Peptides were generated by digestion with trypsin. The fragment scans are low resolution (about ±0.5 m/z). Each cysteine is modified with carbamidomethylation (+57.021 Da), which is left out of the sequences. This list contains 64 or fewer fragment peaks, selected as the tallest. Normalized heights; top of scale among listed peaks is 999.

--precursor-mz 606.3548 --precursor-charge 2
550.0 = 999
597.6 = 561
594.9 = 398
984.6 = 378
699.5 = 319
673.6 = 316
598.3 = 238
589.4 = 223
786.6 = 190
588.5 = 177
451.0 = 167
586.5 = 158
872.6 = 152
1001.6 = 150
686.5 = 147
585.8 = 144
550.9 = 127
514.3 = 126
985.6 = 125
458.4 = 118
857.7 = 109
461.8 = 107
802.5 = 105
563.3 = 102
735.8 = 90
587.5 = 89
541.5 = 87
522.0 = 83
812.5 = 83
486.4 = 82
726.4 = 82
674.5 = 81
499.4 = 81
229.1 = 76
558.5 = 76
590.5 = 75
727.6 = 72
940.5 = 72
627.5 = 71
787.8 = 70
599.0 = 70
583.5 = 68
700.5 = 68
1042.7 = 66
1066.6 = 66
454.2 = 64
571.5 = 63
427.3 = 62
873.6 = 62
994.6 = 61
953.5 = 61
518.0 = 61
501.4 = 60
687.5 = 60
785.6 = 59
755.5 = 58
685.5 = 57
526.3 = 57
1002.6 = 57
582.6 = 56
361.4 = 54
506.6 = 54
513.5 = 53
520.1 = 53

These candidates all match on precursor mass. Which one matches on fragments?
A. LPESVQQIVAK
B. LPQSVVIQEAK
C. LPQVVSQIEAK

Answer: A

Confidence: 99%
Fragment matches: y10²⁺ (550.0), precursor-H2O²⁺ (597.6), y9-NH3 (984.6), y8 (872.6), y9 (1001.6), y6 (686.5), y9-NH3+i (985.6), y5 (558.5), b4 (427.3), y8+i (873.6), b9 (994.6), y9²⁺ (501.4), y6+i (687.5), y7 (785.6), b5 (526.3), y9+i (1002.6)